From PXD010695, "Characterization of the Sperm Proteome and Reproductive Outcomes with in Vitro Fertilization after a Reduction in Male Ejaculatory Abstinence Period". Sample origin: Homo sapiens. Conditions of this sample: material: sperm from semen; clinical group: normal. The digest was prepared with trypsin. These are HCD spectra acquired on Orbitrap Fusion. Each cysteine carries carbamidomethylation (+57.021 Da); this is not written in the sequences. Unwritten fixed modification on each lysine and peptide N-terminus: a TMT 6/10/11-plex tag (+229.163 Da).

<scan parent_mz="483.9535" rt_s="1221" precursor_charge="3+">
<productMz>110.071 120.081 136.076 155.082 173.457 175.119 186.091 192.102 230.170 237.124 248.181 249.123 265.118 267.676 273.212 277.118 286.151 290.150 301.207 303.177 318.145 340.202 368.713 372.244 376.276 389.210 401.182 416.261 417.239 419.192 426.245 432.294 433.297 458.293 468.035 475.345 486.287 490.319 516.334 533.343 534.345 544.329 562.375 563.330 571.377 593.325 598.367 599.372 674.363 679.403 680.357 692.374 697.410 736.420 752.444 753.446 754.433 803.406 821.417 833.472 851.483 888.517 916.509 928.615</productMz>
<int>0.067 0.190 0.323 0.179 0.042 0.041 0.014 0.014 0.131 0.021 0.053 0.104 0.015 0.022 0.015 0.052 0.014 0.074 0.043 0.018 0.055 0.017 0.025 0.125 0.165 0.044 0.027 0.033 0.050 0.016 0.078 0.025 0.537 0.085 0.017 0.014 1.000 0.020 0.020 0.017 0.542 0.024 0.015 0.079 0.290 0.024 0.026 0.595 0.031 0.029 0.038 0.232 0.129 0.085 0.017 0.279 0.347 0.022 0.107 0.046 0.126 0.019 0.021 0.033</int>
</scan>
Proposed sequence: AANIPGYTGK [secure, 99%]
Mods: only the fixed ones
Precursor error: -0.4 ppm
Explained intensity: 78%
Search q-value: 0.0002
Source protein: Protein SPMIP7 (SPMIP7, A4D263)
Position in protein: 363-372
Protein's organism: Homo sapiens
Measured neutral mass: 1448.839 Da
Matched peaks:
ion	m/z
imm(Y)	136.076
int(PG)	155.082
cleaved tag	230.170
int(YT-CO)	237.124
int(YT)	265.118
y3(2+)	267.676
a1	273.212
b1	301.207
int(PGY)	318.145
y4-H2O(2+)	340.202
y5-H2O(2+)	368.713
b2	372.244
y1	376.276
y6-H2O(2+)	417.239
int(PGYT)	419.192
y6(2+)	426.245
y2	433.297
a3	458.293
b3	486.287
y3-H2O	516.334
y3	534.345
a4	571.377
b4	599.372
b5-NH3	679.403
y4	697.410
b6-NH3	736.420
b6	753.446
y5	754.433
y6-H2O	833.472
y6	851.483
a7	888.517
b7	916.509